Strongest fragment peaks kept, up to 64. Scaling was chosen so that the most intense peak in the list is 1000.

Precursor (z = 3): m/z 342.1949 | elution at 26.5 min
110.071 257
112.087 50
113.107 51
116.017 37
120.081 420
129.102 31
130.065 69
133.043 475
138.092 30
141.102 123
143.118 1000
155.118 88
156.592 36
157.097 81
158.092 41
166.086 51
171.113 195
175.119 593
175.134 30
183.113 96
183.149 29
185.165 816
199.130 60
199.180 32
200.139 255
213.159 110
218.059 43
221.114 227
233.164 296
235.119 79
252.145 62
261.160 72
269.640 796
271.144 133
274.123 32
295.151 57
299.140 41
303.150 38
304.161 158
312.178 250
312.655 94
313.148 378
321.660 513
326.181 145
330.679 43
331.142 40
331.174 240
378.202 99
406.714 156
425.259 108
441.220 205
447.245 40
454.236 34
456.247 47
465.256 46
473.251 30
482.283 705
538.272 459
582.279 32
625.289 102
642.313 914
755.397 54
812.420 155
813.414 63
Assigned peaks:
110.071	imm. H
112.087	imm. R-NH3
129.102	internal VG-CO
133.043	imm. C(cam)
143.118	internal GL-CO
156.592	y2^2
157.097	internal VG
158.092	y1-NH3
171.113	internal GL
175.119	y1
185.165	a2
213.159	b2
218.059	internal C[+57.0215]G
274.123	internal LC[+57.0215]
295.151	y2-NH3
312.178	y2
313.148	y5-NH3^2
321.660	y5^2
331.142	internal GLC[+57.0215]
378.202	y6^2
406.714	y7^2
425.259	y3
456.247	y8^2
465.256	y4-NH3
482.283	y4
625.289	y5-NH3
642.313	y5
755.397	y6
812.420	y7
Proposed peptide: IVGLC[+57.0215]GLHR, 0.99
Monoisotopic mass: 1023.5648 Da | Precursor mass error: -1.8 ppm | Explained intensity: 61% | Backbone bonds with an ion: 8 of 8 | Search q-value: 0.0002 | Taxon: Salmo salar

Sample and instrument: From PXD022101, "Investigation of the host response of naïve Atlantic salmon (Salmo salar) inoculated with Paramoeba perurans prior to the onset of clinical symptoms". Organism(s): Salmo salar. Sample details: material: blood serum. The enzyme used for digestion was trypsin. The measurements used Q Exactive as the mass spectrometer and HCD for fragmentation.